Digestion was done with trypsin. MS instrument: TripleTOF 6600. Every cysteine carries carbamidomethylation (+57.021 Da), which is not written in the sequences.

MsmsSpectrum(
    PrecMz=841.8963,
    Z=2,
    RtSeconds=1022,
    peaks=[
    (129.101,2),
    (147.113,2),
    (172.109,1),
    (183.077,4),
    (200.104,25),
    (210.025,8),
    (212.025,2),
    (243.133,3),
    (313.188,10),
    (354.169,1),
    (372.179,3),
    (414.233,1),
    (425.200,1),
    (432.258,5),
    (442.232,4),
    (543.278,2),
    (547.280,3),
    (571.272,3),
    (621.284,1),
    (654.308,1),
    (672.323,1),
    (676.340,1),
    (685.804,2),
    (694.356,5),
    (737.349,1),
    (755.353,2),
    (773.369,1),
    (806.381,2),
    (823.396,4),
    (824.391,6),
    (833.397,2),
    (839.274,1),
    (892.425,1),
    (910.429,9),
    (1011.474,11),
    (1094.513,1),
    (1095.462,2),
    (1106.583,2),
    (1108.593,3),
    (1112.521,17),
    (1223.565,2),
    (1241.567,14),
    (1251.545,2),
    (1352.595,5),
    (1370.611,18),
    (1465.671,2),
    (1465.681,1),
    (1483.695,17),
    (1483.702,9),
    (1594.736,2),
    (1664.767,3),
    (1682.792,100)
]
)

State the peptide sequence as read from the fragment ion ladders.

Precursor (2+) at m/z 841.8963: neutral mass 1681.778 Da.

Stepping through the y ions from the C-terminus, beginning from water plus a proton (19.018):
y1 147.113: +128.095 = K
y3 432.258: +285.145 = a gap that could be E + R, or V + W
y4 547.280: +115.022 = D
y5 694.356: +147.076 = F
y6 823.396: +129.040 = E
y7 910.429: +87.033 = S
y8 1011.474: +101.045 = T
y9 1112.521: +101.047 = T
y10 1241.567: +129.046 = E
y11 1370.611: +129.044 = E
y12 1483.695: +113.084 = L/I
The whole peptide (MH+) lies 199.09 above the last y ion, matching a gap that could be A + Q

Starting from a proton (1.007), the b series reads from the N-terminus:
b2 200.104: +199.097 = a gap that could be A + Q
b3 313.188: +113.084 = L/I
b4 442.232: +129.044 = E
b5 571.272: +129.040 = E
b6 672.323: +101.051 = T
b7 773.369: +101.046 = T
b ion 1251.545: +478.176 = a stretch that the mass alone does not identify
From the last b ion up to MH+ less water: 413.23 = a stretch that the mass alone does not identify

Combined: (199.097 Da)LEETTSEFD(285.145 Da)K. These steps give only the mass of each gap. Read L as L or I.

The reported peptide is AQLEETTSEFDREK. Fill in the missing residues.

199.097 = AQ (calculated 199.096)
285.145 = RE (calculated 285.144)
Peptide mass: 1681.780 Da (calculated).

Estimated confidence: secure
Fragment ions: 147.113: y1, 432.258: y3, 547.280: y4, 694.356: y5, 823.396: y6, 910.429: y7, 1011.474: y8, 1112.521: y9, 1241.567: y10, 621.284: y10²⁺, 1370.611: y11, 685.804: y11²⁺, 1483.695: y12, 806.381: y13²⁺, 200.104: b2, 313.188: b3, 442.232: b4, 571.272: b5, 672.323: b6, 773.369: b7, 1251.545: b11, 129.101: y1-H2O, 676.340: y5-H2O, 892.425: y7-H2O, 1094.513: y9-H2O, 1223.565: y10-H2O, 1352.595: y11-H2O, 1465.681: y12-H2O, 1594.736: y13-NH3, 183.077: b2-NH3, 425.200: b4-NH3, 654.308: b6-H2O, 755.353: b7-H2O, 172.109: a2, 414.233: a4, 543.278: a5, 1682.792: parent, 243.133: int LE, 354.169: int LEE-H2O, 372.179: int LEE